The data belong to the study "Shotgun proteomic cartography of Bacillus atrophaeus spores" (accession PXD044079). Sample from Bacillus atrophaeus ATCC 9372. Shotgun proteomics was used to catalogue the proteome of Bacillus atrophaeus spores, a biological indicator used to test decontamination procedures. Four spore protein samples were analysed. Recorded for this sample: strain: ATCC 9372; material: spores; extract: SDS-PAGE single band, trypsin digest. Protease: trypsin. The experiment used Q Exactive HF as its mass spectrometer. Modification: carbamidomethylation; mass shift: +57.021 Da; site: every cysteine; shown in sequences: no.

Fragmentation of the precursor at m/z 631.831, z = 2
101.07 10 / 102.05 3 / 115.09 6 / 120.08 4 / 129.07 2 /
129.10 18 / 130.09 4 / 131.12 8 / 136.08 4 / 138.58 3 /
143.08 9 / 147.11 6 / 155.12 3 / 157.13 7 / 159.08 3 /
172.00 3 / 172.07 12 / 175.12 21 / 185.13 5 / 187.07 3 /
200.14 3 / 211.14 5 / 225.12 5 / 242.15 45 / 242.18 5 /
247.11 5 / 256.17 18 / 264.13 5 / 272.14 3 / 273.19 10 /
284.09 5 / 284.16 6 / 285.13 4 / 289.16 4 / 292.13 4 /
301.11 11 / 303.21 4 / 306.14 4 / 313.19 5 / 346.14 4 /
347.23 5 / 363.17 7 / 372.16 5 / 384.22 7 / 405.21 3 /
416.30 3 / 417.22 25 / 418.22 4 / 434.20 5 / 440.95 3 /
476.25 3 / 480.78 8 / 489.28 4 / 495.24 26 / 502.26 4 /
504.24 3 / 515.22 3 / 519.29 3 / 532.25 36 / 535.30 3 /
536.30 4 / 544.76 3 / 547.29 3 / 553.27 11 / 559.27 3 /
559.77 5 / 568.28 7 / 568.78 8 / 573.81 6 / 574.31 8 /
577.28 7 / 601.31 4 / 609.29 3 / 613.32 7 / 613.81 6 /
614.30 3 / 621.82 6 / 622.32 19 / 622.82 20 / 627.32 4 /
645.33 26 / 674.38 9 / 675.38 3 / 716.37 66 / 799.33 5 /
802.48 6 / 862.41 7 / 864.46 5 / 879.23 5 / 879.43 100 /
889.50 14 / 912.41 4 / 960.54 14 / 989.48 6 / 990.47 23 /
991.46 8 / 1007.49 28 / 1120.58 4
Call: AAIQYAIDQNR
Assignment confidence: 99%
Mods: none
Calculated monoisotopic mass: 1261.6415 Da
Share of listed intensity explained: 60%
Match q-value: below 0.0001
From protein: Isocitrate dehydrogenase [NADP] (BATR1942_12350, A0ABM5M049)
Protein positions: 203-213
Neutral mass: 1261.647 Da
Fragment annotation: immonium Q (101.07), a2 (115.09), immonium Y (136.08), b2 (143.08), int. AI-CO (157.13), y1 (175.12), int. AI (185.13), int. IQ (242.15), b3 (256.17), int. QY-CO (264.13), y2-NH3 (272.14), y2 (289.16), int. QY (292.13), int. AIQ (313.19), int. QYA (363.17), b4 (384.22), int. IQY (405.21), y3 (417.22), int. AIQY (476.25), y8-H2O++ (495.24), y8++ (504.24), y4-NH3 (515.22), a5 (519.29), y4 (532.25), b5 (547.29), precursor-H2O++ (622.82), y5-H2O (627.32), y5 (645.33), y6 (716.37), y7-NH3 (862.41), y7 (879.43), y8-H2O (989.48), y8-NH3 (990.47), y8 (1007.49), y9 (1120.58)